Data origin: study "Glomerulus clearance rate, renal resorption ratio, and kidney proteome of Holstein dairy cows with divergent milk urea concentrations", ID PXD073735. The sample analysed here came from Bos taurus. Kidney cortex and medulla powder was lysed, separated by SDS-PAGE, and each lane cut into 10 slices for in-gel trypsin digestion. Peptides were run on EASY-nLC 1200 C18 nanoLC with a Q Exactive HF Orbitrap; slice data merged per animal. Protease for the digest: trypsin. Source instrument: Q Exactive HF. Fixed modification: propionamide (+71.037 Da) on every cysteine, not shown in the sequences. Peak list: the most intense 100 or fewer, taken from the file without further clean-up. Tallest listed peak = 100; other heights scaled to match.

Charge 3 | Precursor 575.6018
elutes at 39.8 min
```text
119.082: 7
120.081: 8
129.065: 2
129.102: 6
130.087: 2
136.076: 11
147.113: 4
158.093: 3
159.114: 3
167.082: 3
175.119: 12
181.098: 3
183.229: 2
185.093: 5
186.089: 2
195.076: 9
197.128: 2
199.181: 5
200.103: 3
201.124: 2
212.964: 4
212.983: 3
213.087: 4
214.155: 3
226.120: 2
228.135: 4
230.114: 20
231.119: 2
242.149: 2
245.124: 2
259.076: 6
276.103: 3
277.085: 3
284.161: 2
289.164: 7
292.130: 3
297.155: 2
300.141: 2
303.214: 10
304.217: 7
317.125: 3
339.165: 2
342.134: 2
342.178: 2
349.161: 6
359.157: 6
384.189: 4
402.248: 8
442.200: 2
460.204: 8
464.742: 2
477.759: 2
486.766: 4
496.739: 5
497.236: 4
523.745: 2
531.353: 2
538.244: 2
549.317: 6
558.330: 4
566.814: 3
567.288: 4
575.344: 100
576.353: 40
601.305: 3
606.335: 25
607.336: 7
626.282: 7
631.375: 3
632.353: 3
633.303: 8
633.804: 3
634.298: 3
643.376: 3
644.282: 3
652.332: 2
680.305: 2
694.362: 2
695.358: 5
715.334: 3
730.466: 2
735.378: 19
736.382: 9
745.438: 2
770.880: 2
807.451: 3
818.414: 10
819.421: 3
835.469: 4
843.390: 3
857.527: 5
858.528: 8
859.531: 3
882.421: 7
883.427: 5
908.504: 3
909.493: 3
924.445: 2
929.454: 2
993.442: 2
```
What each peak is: 120.081 -> F immonium; 158.093 -> y1-NH3; 167.082 -> int PS-H2O; 175.119 -> y1; 185.093 -> int PS; 200.103 -> int AQ; 213.087 -> b2-NH3; 228.135 -> int LN; 230.114 -> b2; 231.119 -> b2 isotope; 259.076 -> int M[Oxidation]E-H2O; 276.103 -> int QM[Oxidation]; 277.085 -> int M[Oxidation]E; 289.164 -> y2; 342.134 -> b3-NH3; 359.157 -> b3; 384.189 -> int PSAQ; 402.248 -> y3; 442.200 -> b4-H2O; 460.204 -> b4; 496.739 -> y8-H2O^2; 549.317 -> y4; 601.305 -> y11-CH4SO^2; 606.335 -> y5; 607.336 -> y5 isotope; 626.282 -> b6-H2O; 633.303 -> y11^2; 633.804 -> y11^2 isotope; 644.282 -> b6; 715.334 -> b7; 735.378 -> y6; 736.382 -> y6 isotope; 818.414 -> y7-CH4SO; 819.421 -> y7-CH4SO isotope; 843.390 -> b8; 882.421 -> y7; 883.427 -> y7 isotope; 993.442 -> y8-NH3
Best hit: TQETPSAQM[Oxidation]EGFLNR
Match confidence: secure
Formula: C71H113N21O27S | Theoretical neutral mass: 1723.7835 Da | Precursor error: +0.0 ppm | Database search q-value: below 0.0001 | Protein match: Spectrin beta chain (SPTBN1, A0A3Q1MXU7) | Residues: 2191-2205 | Protein's organism: Bos taurus | Observed mass: 1723.784 Da